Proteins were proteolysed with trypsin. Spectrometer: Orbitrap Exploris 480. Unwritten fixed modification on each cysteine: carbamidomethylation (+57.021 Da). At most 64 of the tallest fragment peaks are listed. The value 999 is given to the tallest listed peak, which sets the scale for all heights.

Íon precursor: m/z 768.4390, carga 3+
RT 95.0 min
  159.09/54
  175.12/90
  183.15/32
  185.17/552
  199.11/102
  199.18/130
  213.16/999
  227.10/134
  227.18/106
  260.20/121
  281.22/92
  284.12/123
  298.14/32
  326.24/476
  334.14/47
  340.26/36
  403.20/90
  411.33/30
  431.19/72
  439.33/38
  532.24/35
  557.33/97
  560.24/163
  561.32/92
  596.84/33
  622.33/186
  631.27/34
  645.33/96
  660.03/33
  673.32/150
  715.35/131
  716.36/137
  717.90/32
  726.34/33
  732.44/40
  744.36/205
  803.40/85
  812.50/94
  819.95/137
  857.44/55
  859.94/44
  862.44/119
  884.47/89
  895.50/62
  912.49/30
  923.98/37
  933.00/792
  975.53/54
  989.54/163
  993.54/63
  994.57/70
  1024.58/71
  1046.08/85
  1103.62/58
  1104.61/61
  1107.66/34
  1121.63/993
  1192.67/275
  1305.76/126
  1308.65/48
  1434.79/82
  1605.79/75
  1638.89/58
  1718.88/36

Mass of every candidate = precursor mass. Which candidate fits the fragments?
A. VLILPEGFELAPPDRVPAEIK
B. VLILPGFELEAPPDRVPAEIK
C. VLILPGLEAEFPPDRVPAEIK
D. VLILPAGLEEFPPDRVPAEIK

Answer: A, VLILPEGFELAPPDRVPAEIK.

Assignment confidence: 99%
Peak assignments: 185.17 is a2, 199.11 is int(PE-CO), 199.18 is int(LI-CO), 213.16 is b2, 227.10 is int(PE), 227.18 is int(LI), 260.20 is y2, 284.12 is int(PEG), 298.14 is int(PAE), 326.24 is b3, 334.14 is int(EGF), 340.26 is int(LIL), 411.33 is a4, 431.19 is int(PEGF), 439.33 is b4, 557.33 is y5, 560.24 is int(PEGFE), 561.32 is y10++, 596.84 is y11++, 660.03 is y18+++, 673.32 is int(PEGFEL), 717.90 is y13++, 812.50 is y7, 819.95 is y15++, 884.47 is y16++, 923.98 is y17-H2O++, 933.00 is y17++, 989.54 is y18++, 1024.58 is y9, 1046.08 is y19++, 1103.62 is y10-H2O, 1104.61 is y10-NH3, 1121.63 is y10, 1192.67 is y11, 1305.76 is y12, 1434.79 is y13, 1638.89 is y15